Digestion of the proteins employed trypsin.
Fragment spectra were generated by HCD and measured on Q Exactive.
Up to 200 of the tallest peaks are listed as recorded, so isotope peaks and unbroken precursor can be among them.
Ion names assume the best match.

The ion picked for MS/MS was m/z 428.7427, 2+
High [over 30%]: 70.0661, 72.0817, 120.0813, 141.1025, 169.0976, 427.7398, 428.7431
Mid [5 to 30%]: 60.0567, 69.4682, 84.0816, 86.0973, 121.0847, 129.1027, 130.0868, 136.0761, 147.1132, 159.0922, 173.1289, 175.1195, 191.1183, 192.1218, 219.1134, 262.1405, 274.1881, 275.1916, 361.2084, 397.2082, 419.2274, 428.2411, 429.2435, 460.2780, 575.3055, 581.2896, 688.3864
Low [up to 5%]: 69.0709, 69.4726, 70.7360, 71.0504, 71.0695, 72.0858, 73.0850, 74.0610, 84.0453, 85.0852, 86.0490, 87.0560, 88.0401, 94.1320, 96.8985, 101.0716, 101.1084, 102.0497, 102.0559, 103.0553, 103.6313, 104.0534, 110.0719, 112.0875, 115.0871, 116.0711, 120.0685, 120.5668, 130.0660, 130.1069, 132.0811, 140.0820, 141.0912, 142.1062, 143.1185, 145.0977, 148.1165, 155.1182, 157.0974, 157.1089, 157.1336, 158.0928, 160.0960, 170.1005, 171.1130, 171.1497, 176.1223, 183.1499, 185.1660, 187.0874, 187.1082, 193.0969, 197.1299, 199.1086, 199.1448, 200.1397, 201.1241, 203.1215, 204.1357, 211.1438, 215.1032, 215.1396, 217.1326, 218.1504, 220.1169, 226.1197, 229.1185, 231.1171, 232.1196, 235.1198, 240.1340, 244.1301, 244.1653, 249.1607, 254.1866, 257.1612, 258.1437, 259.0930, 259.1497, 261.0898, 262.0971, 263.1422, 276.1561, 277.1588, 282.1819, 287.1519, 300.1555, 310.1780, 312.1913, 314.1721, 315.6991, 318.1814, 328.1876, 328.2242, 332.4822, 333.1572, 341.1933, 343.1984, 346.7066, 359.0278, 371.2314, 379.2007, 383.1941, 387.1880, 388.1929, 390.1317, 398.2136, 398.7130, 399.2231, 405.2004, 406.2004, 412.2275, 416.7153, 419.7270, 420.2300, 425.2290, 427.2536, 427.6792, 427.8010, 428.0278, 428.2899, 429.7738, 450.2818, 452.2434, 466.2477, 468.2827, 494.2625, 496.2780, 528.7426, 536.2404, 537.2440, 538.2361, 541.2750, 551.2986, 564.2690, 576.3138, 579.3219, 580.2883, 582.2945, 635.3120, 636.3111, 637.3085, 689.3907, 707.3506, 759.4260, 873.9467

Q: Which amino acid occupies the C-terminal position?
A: Lysine (K)

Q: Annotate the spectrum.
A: 70.07 (immonium P), 71.07 (immonium P M+1), 72.08 (immonium V), 73.09 (immonium V M+1), 84.08 (immonium K-NH3), 85.09 (immonium K-NH3 M+1), 86.10 (immonium L/I), 88.04 (immonium D), 101.11 (immonium K), 129.10 (y1-H2O), 130.09 (y1-NH3), 130.11 (y1-H2O M+1), 141.10 (a2), 142.11 (a2 M+1), 147.11 (y1), 148.12 (y1 M+1), 169.10 (b2), 170.10 (b2 M+1), 171.15 (VV-CO internal), 187.11 (DV-CO internal), 199.14 (VV internal), 201.12 (ID-CO internal), 215.10 (DV internal), 229.12 (ID internal), 244.13 (y2-H2O), 254.19 (a3), 262.14 (y2), 263.14 (y2 M+1), 282.18 (b3), 300.16 (AID internal), 314.17 (DVV internal), 328.19 (IDV internal), 343.20 (y3-H2O), 361.21 (y3), 379.20 (b4-H2O), 397.21 (b4), 398.21 (b4 M+1), 399.22 (AIDV internal), 427.25 (IDVV internal), 428.74 (parent^2), 429.24 (parent^2 M+1), 460.28 (y4), 468.28 (a5), 496.28 (b5), 575.31 (y5), 576.31 (y5 M+1), 688.39 (y6), 689.39 (y6 M+1), 759.43 (y7)

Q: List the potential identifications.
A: PAIDVVDK [0.99]